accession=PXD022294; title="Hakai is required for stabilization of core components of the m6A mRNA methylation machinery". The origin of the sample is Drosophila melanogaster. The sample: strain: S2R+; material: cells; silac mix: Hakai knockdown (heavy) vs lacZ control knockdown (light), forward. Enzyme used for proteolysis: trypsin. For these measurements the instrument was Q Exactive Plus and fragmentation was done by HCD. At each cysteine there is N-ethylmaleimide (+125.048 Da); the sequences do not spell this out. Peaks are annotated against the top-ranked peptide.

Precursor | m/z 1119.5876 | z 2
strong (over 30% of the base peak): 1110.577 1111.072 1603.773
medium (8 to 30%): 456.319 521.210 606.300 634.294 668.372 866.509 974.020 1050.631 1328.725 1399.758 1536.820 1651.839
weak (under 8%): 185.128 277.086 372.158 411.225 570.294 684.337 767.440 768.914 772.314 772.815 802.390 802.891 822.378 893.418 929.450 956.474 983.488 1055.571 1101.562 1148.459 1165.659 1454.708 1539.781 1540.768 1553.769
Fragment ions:
185.13,y1
668.37,y8
767.44,y9
866.51,y10
1050.63,y12
1165.66,y13
1328.73,y14
1399.76,y15
1536.82,y16
768.91,y16²⁺
1651.84,y17
974.02,y20²⁺
372.16,b3-NH3
570.29,b5-NH3
684.34,b6-H2O
822.38,b7-NH3
893.42,b8-NH3
1454.71,b13-NH3
1553.77,b14-NH3
1110.58,precursor-H2O²⁺
1111.07,precursor-NH3²⁺
411.23,internal PVVD
Putative IDs:
1) QYPVVDHAYDAIVVGAGGAGLR[Label:13C(6)15N(4)] (confidence 0.99)
PTMs: a heavy SILAC label on R22; Chemical formula: C94[13C]6H154N24[15N]4O30; Calculated mass: 2237.1468 Da; Precursor mass error: +6.2 ppm; Backbone bonds with an ion: 11 of 21; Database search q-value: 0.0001; Protein: Succinate dehydrogenase [ubiquinone] flavoprotein subunit, mitochondrial (SdhA, Q94523); Location: 51-72